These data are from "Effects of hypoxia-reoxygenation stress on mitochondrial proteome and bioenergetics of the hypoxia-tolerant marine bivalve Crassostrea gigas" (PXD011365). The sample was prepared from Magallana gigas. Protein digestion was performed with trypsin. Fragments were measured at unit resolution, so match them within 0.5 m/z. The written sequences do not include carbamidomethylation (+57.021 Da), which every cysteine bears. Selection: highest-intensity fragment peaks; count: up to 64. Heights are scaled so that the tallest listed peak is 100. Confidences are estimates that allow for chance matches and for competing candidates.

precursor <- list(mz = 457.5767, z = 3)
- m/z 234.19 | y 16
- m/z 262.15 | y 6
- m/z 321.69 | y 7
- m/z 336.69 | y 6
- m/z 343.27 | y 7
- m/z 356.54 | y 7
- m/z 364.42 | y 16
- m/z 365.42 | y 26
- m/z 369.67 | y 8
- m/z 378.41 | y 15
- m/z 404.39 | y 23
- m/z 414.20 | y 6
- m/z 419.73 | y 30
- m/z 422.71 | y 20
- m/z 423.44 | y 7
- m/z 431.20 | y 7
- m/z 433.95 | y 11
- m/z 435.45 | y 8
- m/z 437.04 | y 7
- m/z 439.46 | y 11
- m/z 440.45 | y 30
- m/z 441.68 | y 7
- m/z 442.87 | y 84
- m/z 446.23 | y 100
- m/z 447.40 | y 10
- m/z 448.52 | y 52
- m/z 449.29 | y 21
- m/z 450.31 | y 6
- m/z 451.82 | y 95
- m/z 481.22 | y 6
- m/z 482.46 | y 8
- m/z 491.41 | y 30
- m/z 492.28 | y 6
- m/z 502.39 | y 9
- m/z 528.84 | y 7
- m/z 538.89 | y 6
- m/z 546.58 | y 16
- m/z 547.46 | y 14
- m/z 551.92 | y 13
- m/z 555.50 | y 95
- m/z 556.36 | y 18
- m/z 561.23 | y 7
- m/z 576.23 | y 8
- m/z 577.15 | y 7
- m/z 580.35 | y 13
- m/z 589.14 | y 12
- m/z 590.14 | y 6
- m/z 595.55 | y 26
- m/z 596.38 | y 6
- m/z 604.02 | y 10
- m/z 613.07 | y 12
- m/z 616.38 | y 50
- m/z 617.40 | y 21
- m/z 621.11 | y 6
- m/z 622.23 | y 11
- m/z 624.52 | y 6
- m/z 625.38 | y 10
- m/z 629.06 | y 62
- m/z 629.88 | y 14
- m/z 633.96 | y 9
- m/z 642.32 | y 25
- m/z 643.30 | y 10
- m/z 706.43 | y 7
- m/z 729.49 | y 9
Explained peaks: 502.39 -> y4, 616.38 -> y5, 729.49 -> y6, 365.42 -> y6(2+), 433.95 -> y7(2+), 491.41 -> y8(2+), 555.50 -> y9(2+), 629.06 -> y10(2+), 419.73 -> y10(3+), 262.15 -> b2, 642.32 -> b5, 321.69 -> b5(2+), 378.41 -> b6(2+), 435.45 -> b7(2+), 613.07 -> b10(2+), 234.19 -> a2, 451.82 -> precursor-H2O(3+), 617.40 -> y5 13C, 643.30 -> b5 13C
Best hit: NFKDHINQNLK
Confidence: very high
Modified residues: none; Calculated monoisotopic mass: 1369.7102 Da; Share of listed intensity explained: 44%; Measured neutral mass: 1369.708 Da; Order not shown by the fragments: Q8-L10